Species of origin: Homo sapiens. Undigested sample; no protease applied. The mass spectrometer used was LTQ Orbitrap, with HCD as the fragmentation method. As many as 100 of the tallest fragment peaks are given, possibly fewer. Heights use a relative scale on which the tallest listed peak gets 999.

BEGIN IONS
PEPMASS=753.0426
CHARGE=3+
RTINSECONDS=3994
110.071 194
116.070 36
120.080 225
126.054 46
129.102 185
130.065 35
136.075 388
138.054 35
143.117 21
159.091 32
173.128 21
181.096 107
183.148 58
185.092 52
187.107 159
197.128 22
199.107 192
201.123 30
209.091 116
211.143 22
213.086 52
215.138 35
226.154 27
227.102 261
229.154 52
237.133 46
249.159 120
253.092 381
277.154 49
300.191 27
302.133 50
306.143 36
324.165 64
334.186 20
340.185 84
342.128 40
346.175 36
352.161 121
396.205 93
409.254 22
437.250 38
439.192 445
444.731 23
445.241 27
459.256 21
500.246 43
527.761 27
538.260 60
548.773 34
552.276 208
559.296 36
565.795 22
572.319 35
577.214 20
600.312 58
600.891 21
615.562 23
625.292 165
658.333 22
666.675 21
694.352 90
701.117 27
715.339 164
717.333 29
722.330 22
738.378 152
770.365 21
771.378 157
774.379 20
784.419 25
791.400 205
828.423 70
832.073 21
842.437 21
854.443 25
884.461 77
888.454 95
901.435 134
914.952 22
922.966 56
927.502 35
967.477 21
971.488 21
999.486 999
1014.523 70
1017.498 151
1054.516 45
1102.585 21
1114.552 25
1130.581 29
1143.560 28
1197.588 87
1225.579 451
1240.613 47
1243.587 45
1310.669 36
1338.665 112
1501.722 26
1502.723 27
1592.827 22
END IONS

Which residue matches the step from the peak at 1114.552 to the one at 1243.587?
Taking the difference yields 129.035, in agreement with glutamate (E), residue mass 129.043.

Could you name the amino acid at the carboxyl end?
That is alanine (A).

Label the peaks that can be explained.
* 110.071 = imm. H
* 136.075 = imm. Y
* 173.128 = int(LS-CO)
* 185.092 = int(PD-CO)
* 187.107 = y2
* 199.107 = a2
* 201.123 = int(LS)
* 209.091 = b2-H2O
* 213.086 = int(PD)
* 227.102 = b2
* 237.133 = int(VH)
* 249.159 = int(LY-CO)
* 253.092 = int(HD)
* 277.154 = int(LY)
* 300.191 = int(LSV)
* 302.133 = y3
* 306.143 = b3-H2O
* 324.165 = int(SVH)
* 340.185 = int(PEL)
* 342.128 = int(DPE)
* 352.161 = int(VHD)
* 437.250 = int(LSVH)
* 439.192 = y4
* 500.246 = b9-H2O^2
* 538.260 = y5
* 548.773 = b10-H2O^2
* 559.296 = b5-H2O
* 625.292 = y6
* 694.352 = int(PRPDLD)
* 738.378 = y7
* 771.378 = b7-H2O
* 884.461 = b8-H2O
* 901.435 = y8
* 967.477 = y17^2
* 999.486 = b9-H2O
* 1014.523 = y9
* 1017.498 = b9
* 1114.552 = b10
* 1143.560 = y10
* 1225.579 = b11-H2O
* 1240.613 = y11
* 1243.587 = b11
* 1338.665 = b12-H2O
* 1501.722 = b13-H2O
* 1502.723 = b13-NH3

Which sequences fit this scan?
EPPPRPDLDPELYLSVHDPA (almost certain, 99%)

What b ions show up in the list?
b2, b9, b10 and b11.

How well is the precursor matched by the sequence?
Theory gives m/z 753.0427; the error is then -0.1 ppm.

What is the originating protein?
Tapasin (TAPBP, O15533), residues 53 to 72.